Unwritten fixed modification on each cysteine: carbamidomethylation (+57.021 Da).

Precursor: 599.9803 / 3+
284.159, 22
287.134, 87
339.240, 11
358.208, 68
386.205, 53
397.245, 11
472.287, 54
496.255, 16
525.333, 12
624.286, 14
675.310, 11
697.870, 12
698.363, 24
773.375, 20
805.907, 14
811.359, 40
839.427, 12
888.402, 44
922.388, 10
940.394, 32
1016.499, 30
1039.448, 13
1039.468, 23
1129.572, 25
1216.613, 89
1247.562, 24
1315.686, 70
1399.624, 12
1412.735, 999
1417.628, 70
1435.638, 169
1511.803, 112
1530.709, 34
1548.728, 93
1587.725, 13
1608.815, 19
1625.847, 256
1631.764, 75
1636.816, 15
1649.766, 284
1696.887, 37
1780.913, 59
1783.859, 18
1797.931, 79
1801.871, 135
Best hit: TANVPVSLKDDGEPISR, near certain
Modifications: none; Formula: C76H128N22O28; Theoretical neutral mass: 1796.9268 Da; Intensity explained: 64%; Protein: PDZ domain-containing protein (Amuc_0119, B2ULS0); Taxon: Akkermansia muciniphila; Observed mass: 1796.919 Da; Residues the ladder does not order: D11-E13, P14-R17
Annotation: 472.287 = y4, 773.375 = y7, 888.402 = y8, 1016.499 = y9, 1129.572 = y10, 1216.613 = y11, 1315.686 = y12, 1412.735 = y13, 1511.803 = y14, 1625.847 = y15, 1696.887 = y16, 287.134 = b3, 386.205 = b4, 358.208 = y3-NH3, 697.870 = y13-H2O++, 698.363 = y13-NH3++, 1608.815 = y15-NH3, 1797.931 = p, 284.159 = PVS internal, 397.245 = PVSL internal

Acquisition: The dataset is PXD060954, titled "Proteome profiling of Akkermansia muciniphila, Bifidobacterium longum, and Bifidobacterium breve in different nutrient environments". Species: Akkermansia muciniphila ATCC BAA-835. Sample conditions: strain: ATCC BAA-835; treatment: monoculture; medium: BHI base medium; material: cell pellet; time: 24 h. Cleavage enzyme: trypsin. Spectrometer: timsTOF Pro.